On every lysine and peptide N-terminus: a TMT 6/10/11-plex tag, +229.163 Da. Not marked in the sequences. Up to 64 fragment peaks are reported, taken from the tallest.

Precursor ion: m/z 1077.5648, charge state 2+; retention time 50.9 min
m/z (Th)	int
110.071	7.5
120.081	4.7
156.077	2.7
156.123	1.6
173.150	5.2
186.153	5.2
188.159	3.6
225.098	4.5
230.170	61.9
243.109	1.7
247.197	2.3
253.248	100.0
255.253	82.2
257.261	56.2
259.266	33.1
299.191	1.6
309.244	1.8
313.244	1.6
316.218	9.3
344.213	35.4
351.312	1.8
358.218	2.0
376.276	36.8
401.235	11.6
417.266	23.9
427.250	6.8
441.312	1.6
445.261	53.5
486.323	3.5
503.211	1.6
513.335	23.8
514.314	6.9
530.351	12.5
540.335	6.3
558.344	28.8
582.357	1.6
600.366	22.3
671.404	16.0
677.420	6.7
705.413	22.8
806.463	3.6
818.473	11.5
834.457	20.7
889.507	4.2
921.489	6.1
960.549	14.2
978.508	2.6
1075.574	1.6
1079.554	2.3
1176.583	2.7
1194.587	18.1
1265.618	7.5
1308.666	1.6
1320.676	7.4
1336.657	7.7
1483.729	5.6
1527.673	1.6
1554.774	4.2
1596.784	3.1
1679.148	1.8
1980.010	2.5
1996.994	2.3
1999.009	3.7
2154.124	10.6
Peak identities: 376.276 = y1 +K | 513.335 = y2 +H | 600.366 = y3 +S | 671.404 = y4 +A | 818.473 = y5 +F | 889.507 = y6 +A | 960.549 = y7 +A | 1075.574 = y8 +D | 1320.676 = y11 +SGT | 1596.784 = y13 +FE | 344.213 = b1 +N | 445.261 = b2 +T | 558.344 = b3 +I | 705.413 = b4 +F | 834.457 = b5 +E | 921.489 = b6 +S | 978.508 = b7 +G | 1079.554 = b8 +T | 1194.587 = b9 +D | 1265.618 = b10 +A | 1336.657 = b11 +A | 1483.729 = b12 +F | 1554.774 = b13 +A | 582.357 = y3-H2O | 427.250 = b2-H2O | 540.335 = b3-H2O | 1176.583 = b9-H2O | 316.218 = a1 | 417.266 = a2 | 530.351 = a3 | 677.420 = a4 | 806.463 = a5 | 1308.666 = a11 | 2154.124 = parent | 225.098 = SH internal | 110.071 = imm H | 120.081 = imm F | 230.170 = whole tag
Best hit: NTIFESGTDAAFASHK (almost certain)
Mods: only the fixed ones | Elemental formula: C90[13C]8H150N22[15N]2O30 | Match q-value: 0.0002 | Residues the ladder does not order: none

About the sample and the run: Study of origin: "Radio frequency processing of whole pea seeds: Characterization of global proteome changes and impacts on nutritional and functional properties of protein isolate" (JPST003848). The biological source of the sample is Lathyrus oleraceus subsp. oleraceus. The protease used was trypsin. MS/MS acquired on Q Exactive.